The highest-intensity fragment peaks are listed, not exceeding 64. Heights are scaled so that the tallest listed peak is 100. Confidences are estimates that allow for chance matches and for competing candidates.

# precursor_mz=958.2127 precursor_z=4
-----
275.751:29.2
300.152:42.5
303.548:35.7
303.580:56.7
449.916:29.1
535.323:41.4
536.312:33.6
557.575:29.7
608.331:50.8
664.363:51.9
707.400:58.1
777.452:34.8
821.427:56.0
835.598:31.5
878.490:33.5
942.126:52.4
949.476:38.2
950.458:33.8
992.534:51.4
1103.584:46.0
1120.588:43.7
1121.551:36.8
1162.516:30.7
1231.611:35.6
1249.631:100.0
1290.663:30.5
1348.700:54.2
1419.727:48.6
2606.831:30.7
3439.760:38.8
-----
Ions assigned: y4 (536.312) | y5 (664.363) | y6 (777.452) | y7 (878.490) | y8 (992.534) | y9 (1120.588) | y10 (1249.631) | y11 (1348.700) | y12 (1419.727) | b6 (608.331) | b7 (707.400) | b11 (1121.551) | y9-NH3 (1103.584) | y10-H2O (1231.611) | internal-VEA (300.152) | internal-PPQIV (535.323)
Best candidate: ATPPQIVNGDQYC(+71.04)GDYELFVEAVEQNTLQEFLK, probability 90%
Modified residues: propionamide on C13
Molecular formula: C171H257N41O57S
Precursor mass error: +0.6 ppm
Cleavages seen: 12 of 32
Order taken from the database: A1-I6, N8-Q11, Y12-E21, E30-K33

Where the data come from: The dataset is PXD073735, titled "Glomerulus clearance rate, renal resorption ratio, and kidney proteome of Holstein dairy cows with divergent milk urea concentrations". The biological material was derived from Bos taurus. Sample conditions: strain: German Holstein; material: kidney cortex and medulla; medium: total mixed ration, 15% crude protein. Enzyme used for proteolysis: trypsin. The mass spectrometer was Q Exactive HF.